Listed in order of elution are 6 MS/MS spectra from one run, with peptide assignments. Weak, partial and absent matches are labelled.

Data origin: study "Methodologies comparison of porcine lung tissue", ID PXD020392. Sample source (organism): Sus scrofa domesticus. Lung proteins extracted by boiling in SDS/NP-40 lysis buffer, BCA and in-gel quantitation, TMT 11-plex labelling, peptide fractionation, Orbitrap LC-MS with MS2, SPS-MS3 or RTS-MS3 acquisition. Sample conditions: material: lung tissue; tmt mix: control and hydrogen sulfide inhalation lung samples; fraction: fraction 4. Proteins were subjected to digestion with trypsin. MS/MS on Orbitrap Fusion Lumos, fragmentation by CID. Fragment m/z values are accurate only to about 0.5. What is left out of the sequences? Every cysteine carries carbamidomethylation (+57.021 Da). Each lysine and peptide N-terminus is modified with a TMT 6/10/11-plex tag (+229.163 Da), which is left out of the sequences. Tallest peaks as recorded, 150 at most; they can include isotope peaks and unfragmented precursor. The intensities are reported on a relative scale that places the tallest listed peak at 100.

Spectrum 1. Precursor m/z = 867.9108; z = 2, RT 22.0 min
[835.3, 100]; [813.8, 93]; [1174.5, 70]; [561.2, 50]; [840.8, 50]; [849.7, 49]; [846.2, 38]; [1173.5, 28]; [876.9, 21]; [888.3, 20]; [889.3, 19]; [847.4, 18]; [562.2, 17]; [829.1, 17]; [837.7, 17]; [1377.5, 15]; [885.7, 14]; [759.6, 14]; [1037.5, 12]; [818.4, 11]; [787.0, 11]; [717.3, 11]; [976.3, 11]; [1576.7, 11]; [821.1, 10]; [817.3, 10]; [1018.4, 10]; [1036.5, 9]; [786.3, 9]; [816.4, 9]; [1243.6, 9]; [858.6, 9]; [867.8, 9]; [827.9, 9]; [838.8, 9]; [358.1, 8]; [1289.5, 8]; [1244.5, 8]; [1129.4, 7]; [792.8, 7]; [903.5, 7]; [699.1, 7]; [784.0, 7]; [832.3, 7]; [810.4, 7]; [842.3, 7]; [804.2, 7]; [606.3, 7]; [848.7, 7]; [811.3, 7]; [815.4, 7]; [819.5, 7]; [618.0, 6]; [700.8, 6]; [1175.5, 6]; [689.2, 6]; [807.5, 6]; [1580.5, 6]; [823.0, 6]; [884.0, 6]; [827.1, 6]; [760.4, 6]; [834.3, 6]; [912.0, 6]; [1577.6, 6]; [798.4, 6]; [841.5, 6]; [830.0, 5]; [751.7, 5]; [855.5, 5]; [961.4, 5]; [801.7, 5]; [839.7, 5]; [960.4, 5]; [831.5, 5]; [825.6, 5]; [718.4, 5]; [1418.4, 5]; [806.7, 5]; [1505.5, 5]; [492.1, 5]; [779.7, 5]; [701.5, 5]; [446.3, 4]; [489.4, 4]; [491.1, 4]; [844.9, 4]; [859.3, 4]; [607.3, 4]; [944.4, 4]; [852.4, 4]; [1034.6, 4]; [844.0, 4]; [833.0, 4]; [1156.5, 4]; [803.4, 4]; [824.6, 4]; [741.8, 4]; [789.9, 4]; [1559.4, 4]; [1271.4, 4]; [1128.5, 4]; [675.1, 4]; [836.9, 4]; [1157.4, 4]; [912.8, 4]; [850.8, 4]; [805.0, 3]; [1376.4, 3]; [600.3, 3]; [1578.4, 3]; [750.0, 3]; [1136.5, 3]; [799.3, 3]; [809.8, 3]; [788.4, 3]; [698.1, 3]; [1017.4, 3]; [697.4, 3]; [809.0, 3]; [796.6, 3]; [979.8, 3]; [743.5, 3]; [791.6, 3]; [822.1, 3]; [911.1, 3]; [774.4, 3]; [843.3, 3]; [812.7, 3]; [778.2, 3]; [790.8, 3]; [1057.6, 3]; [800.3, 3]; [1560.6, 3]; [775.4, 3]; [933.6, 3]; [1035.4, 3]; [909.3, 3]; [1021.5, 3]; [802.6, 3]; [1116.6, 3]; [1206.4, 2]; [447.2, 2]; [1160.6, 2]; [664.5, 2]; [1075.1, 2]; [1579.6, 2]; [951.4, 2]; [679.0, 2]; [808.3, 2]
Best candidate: SEDGVEGGPGETQSR picked at isotope +1
Estimated probability: 98%
Other contenders: none found
Share of listed intensity explained: 18%
Annotation: 491.1 is y(4), 774.4 is y(7), 888.3 is y(9), 1017.4 is y(10), 1173.5 is y(12), 446.3 is b(2), 561.2 is b(3), 717.3 is b(5), 846.2 is b(6), 960.4 is b(8), 1243.6 is b(11), 1156.5 is y(12)-NH3, 600.3 is b(4)-H2O, 818.4 is a(6), 858.6 is p-H2O^2, 562.2 is b(3) 13C, 718.4 is b(5) 13C, 1157.4 is y(12)-NH3 13C, 1244.5 is b(11) 13C

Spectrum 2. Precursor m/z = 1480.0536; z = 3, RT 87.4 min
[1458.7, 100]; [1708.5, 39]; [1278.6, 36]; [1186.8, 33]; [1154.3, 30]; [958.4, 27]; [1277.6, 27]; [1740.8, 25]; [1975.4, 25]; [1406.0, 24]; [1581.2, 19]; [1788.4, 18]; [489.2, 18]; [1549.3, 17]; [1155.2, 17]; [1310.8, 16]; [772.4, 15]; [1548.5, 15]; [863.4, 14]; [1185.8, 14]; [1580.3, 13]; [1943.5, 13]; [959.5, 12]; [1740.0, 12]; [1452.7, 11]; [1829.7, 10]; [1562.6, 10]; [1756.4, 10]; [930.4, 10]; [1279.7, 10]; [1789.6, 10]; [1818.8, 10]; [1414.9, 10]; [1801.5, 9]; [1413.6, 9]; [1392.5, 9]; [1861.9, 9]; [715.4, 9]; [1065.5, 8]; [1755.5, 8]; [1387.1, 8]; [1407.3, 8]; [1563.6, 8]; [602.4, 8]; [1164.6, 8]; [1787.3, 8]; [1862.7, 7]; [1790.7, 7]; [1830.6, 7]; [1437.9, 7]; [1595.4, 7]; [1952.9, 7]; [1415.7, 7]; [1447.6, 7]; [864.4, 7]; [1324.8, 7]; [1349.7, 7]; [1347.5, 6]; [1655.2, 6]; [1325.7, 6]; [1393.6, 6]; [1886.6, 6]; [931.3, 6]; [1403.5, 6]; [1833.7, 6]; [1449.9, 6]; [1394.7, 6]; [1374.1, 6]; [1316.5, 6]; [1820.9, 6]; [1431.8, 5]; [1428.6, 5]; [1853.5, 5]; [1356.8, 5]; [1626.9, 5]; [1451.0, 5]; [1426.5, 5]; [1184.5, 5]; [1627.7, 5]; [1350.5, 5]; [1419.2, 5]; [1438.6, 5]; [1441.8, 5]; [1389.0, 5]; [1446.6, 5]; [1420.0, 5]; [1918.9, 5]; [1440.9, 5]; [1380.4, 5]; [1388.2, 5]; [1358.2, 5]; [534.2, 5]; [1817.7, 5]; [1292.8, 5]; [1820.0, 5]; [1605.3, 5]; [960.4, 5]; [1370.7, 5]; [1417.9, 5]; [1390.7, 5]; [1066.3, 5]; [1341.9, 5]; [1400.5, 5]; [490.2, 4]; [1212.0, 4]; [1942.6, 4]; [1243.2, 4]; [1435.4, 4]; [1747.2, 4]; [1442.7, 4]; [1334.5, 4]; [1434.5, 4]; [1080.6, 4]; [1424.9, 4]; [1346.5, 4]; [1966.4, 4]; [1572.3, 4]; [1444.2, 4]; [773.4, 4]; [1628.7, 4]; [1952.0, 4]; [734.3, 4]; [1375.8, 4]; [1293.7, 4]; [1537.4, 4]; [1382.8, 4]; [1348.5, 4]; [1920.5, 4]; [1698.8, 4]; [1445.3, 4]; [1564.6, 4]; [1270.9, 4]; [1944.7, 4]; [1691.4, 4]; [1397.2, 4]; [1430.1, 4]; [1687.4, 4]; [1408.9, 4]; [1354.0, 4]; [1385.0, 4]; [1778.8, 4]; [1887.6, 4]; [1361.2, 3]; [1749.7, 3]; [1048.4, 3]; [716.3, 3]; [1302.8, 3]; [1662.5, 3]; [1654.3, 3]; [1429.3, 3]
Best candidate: SGDILGWPEYQWRPPM(+15.99)PDNYPEGIDLVSDEAEASK picked at isotope +2
Estimated probability: 50%
Other contenders: SGDILGWPEYQWRP(+15.99)PMPDNYPEGIDLVSDEAEASK picked at isotope +2 (15%); SGDILGWPEYQWRPP(+15.99)MPDNYPEGIDLVSDEAEASK picked at isotope +2 (15%); SGDILGWPEYQWRPPMP(+15.99)DNYPEGIDLVSDEAEASK picked at isotope +2 (15%)
Localization is not certain.
Annotation, assuming the first: 534.2 is y(3), 734.3 is y(5), 863.4 is y(6), 1065.5 is y(8), 1164.6 is y(9), 1277.6 is y(10), 1740.0 is y(28)^2, 1861.9 is y(30)^2, 489.2 is b(3), 602.4 is b(4), 715.4 is b(5), 772.4 is b(6), 1184.5 is b(9), 1347.5 is b(10), 1185.8 is b(18)^2, 1580.3 is b(25)^2, 1787.3 is b(29)^2, 1458.7 is b(11)-NH3, 958.4 is b(7) or b(14)^2, 490.2 is b(3) 13C, 773.4 is b(6) 13C, 864.4 is y(6) 13C, 1066.3 is y(8) 13C, 1348.5 is b(10) 13C

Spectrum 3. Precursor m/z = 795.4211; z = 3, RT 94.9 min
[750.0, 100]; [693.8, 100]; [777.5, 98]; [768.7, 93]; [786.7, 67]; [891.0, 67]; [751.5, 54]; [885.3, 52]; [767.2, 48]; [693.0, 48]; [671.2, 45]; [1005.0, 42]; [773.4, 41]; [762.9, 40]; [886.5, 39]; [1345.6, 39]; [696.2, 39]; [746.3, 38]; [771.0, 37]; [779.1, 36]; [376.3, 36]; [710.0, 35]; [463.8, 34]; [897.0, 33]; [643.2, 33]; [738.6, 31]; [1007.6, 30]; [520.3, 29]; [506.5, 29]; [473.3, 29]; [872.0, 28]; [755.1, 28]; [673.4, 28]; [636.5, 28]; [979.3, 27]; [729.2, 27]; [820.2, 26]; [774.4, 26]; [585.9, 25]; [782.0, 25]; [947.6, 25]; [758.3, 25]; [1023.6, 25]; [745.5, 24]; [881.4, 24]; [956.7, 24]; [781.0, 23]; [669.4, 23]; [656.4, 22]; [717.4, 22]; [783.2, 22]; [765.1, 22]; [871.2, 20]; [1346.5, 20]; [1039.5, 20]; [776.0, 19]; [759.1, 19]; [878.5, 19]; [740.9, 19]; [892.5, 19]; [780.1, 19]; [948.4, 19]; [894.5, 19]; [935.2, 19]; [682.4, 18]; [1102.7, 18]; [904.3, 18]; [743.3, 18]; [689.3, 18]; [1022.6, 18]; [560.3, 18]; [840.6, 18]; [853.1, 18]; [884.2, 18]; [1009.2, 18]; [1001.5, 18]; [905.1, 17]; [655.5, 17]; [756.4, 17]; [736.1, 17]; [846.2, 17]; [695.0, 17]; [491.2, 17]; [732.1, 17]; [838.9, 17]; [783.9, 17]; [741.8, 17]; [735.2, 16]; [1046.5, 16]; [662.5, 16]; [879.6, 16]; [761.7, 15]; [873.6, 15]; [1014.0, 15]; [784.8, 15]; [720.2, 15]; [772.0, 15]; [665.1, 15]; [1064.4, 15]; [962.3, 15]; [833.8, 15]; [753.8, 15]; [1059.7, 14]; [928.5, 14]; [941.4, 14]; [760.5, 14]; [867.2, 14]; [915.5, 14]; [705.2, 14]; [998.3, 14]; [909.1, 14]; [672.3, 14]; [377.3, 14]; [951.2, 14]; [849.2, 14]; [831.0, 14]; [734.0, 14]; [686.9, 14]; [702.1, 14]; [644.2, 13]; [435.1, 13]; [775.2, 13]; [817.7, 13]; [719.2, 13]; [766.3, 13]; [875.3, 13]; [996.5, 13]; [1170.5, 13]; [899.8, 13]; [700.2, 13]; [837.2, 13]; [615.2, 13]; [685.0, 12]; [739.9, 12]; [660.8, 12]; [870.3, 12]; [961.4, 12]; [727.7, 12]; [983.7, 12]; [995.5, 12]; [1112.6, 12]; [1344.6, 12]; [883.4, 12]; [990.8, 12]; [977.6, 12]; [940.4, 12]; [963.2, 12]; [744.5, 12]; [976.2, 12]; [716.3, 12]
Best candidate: FLEFQYLTGGLVDPEVNGR picked at isotope +1
Estimated probability: 45%
Other contenders: YLHPEGLPSDYTISFLFR (10%); something unlisted (45%)
The fragments do not clearly separate these candidates.
Annotation, assuming the first: 671.2 is y(6), 885.3 is y(8), 1112.6 is y(11), 745.5 is y(14)^2, 947.6 is y(17)^2, 894.5 is b(5), 1170.5 is b(7), 693.8 is b(10)^2, 750.0 is b(11)^2, 672.3 is y(6) 13C

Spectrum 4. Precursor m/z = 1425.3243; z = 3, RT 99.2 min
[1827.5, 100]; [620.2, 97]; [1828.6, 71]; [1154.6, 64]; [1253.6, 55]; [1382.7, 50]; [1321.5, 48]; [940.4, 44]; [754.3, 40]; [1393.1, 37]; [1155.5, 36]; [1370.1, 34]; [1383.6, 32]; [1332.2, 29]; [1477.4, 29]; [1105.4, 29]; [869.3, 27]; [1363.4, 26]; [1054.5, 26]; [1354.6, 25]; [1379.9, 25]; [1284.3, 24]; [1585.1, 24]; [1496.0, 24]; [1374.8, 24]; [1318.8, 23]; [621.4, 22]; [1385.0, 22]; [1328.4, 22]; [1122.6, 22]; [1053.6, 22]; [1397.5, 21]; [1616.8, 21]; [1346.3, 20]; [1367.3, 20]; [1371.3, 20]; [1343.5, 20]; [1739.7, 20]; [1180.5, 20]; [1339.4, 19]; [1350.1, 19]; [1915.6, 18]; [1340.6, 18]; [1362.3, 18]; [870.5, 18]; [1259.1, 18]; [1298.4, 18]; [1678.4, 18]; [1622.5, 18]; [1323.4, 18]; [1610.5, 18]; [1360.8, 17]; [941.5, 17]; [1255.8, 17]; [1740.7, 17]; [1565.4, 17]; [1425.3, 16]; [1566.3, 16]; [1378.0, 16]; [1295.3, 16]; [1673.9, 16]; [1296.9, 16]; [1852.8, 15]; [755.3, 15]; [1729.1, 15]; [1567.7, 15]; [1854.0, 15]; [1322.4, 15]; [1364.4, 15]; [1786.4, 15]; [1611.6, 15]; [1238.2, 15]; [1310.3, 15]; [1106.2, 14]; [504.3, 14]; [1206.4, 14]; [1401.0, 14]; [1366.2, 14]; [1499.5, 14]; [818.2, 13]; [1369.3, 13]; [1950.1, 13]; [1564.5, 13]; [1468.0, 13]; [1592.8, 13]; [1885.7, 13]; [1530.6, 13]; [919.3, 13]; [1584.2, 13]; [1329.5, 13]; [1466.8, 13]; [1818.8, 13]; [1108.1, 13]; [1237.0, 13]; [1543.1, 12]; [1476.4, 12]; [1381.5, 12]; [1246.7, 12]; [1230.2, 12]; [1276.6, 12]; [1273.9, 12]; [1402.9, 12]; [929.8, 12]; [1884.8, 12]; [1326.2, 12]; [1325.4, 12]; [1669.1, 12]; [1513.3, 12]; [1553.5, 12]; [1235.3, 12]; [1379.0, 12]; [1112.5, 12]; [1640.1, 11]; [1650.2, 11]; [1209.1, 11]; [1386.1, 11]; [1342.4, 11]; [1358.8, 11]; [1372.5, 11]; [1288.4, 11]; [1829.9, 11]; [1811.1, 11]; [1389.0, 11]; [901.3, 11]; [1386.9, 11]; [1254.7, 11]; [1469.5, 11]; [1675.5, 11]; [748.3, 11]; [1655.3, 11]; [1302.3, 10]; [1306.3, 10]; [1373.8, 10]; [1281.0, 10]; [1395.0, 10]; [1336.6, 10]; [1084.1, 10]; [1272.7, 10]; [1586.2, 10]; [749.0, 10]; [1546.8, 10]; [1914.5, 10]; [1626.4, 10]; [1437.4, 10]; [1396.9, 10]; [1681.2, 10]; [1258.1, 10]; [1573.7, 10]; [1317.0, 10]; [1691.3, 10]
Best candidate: DCDPTTGETDDEGYEDEYVLEDLEVTIADHIQK picked at isotope +1
Estimated probability: 99%
Other contenders: none found
Share of listed intensity explained: 32%
Annotation: 504.3 is y(2), 754.3 is y(4), 940.4 is y(6), 1053.6 is y(7), 1154.6 is y(8), 1253.6 is y(9), 1382.7 is y(10), 1122.6 is y(17)^2, 1326.2 is y(20)^2, 1354.6 is y(21)^2, 1827.5 is y(30)^2, 1884.8 is y(31)^2, 620.2 is b(3), 818.2 is b(5), 919.3 is b(6), 1105.4 is b(8), 1206.4 is b(9), 1321.5 is b(10), 1622.5 is b(13), 1332.2 is b(21)^2, 901.3 is b(6)-H2O, 621.4 is b(3) 13C, 755.3 is y(4) 13C, 941.5 is y(6) 13C, 1106.2 is b(8) 13C, 1155.5 is y(8) 13C, 1254.7 is y(9) 13C, 1322.4 is b(10) 13C, 1383.6 is y(10) 13C

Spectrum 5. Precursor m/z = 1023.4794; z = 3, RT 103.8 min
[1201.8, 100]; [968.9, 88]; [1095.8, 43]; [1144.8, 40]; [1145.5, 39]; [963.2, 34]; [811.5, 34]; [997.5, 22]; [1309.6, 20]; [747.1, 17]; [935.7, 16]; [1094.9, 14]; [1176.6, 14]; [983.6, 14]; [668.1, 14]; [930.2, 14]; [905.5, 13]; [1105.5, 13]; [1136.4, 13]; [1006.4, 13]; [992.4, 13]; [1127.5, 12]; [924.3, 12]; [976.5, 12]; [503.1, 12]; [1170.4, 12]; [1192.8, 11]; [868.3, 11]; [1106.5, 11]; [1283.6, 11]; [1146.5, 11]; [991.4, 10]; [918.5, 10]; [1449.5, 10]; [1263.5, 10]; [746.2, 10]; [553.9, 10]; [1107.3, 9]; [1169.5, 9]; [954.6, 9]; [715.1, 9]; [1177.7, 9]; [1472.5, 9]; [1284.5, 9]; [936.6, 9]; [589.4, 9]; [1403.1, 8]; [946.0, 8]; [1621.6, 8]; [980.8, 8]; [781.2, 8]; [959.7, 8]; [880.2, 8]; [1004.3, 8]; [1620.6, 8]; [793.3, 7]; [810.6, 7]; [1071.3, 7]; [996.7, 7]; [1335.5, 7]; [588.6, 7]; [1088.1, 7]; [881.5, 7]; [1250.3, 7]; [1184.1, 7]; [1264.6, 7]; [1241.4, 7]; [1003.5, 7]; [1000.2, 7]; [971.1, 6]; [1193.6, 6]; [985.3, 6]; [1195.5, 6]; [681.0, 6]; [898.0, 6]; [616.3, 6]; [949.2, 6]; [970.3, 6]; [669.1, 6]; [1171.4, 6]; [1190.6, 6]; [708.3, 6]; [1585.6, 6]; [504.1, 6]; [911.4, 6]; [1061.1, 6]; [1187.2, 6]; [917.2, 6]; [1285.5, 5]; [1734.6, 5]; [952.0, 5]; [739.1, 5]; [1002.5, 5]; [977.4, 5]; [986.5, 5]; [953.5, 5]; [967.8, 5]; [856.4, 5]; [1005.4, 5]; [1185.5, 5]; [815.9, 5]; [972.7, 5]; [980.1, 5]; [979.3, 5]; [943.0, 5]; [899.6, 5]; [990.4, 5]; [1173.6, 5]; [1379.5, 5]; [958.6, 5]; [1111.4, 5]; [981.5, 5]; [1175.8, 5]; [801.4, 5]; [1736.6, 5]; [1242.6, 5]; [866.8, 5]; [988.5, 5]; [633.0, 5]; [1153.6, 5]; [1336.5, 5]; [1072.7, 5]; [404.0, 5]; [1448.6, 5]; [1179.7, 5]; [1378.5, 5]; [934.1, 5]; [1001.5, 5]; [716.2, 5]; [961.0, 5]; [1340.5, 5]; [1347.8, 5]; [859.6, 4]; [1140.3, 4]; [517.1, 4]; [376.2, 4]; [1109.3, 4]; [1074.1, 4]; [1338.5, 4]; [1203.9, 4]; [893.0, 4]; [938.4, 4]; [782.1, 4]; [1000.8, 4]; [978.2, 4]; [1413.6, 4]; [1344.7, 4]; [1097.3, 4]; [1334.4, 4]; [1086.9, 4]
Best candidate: ADFINDAEASDLENPEDIVINCEVF
Estimated probability: 90%
Other contenders: none found
Share of listed intensity explained: 14%; Peptide ends: one end was not made by the enzyme
Annotation: 781.2 is y(6), 905.5 is b(6), 976.5 is b(7), 1105.5 is b(8), 1176.6 is b(9), 1263.5 is b(10), 868.3 is b(14)^2, 980.8 is b(16)^2, 1094.9 is b(18)^2, 1144.8 is b(19)^2, 1403.1 is b(23)^2, 376.2 is y(3)-H2O, 782.1 is y(6) 13C, 977.4 is b(7) 13C, 1106.5 is b(8) 13C, 1177.7 is b(9) 13C, 1264.6 is b(10) 13C

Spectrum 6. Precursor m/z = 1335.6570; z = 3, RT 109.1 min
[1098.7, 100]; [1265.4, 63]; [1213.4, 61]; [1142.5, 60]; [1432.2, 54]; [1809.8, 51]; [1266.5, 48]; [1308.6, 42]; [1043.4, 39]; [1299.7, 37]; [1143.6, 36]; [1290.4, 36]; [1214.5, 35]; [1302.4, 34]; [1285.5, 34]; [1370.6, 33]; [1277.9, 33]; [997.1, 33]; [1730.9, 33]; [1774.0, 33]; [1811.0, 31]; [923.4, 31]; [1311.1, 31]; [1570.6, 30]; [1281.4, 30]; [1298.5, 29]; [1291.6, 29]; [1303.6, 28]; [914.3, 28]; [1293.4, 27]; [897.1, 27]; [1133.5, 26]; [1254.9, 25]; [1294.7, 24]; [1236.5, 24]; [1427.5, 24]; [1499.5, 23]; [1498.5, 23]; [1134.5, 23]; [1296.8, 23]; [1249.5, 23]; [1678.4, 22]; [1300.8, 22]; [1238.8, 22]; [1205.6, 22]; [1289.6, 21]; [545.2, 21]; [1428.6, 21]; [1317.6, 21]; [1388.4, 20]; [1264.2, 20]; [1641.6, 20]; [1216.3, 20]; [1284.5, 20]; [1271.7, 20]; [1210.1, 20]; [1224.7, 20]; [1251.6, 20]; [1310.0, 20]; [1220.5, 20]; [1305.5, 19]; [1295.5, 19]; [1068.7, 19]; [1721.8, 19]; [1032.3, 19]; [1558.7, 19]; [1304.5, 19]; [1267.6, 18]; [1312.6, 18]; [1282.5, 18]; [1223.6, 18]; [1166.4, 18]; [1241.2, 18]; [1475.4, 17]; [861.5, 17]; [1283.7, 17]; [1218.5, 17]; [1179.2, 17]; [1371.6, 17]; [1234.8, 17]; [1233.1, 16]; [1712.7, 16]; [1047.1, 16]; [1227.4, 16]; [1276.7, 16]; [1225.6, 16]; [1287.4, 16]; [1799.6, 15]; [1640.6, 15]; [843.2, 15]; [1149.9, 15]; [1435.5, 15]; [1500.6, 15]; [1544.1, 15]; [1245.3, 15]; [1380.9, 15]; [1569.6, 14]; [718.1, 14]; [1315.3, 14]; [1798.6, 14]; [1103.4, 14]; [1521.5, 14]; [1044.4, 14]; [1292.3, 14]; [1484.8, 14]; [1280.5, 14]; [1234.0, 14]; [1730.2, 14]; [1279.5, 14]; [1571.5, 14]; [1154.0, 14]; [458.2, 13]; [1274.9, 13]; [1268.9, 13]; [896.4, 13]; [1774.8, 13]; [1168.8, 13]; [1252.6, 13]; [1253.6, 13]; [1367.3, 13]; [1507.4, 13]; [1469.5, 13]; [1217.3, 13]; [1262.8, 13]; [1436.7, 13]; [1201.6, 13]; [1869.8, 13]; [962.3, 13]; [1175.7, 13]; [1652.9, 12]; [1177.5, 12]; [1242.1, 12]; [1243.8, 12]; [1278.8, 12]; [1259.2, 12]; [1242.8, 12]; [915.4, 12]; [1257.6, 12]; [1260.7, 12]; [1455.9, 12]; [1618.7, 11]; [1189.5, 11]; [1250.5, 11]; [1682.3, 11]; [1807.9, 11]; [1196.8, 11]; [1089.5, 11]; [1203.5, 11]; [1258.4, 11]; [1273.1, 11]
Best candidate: LDSPPPSPITEASEAAEAAAASAAAAVDAVEAGHWGGSSR picked at isotope +1
Estimated probability: 90%
Other contenders: none found
Share of listed intensity explained: 25%
Annotation: 843.2 is y(8), 914.3 is y(9), 1043.4 is y(10), 1142.5 is y(11), 1213.4 is y(12), 1427.5 is y(14), 1498.5 is y(15), 1569.6 is y(16), 1640.6 is y(17), 1798.6 is y(19), 1869.8 is y(20), 1177.5 is y(26)^2, 1285.5 is y(28)^2, 1730.2 is y(37)^2, 1774.0 is y(38)^2, 458.2 is b(2), 545.2 is b(3), 923.4 is b(7), 1133.5 is b(9), 1721.8 is b(15), 1432.2 is b(29)^2, 1678.4 is b(34)^2, 1774.8 is b(16)-H2O, 915.4 is y(9) 13C, 1044.4 is y(10) 13C, 1134.5 is b(9) 13C, 1143.6 is y(11) 13C, 1214.5 is y(12) 13C, 1428.6 is y(14) 13C, 1499.5 is y(15) 13C, 1799.6 is y(19) 13C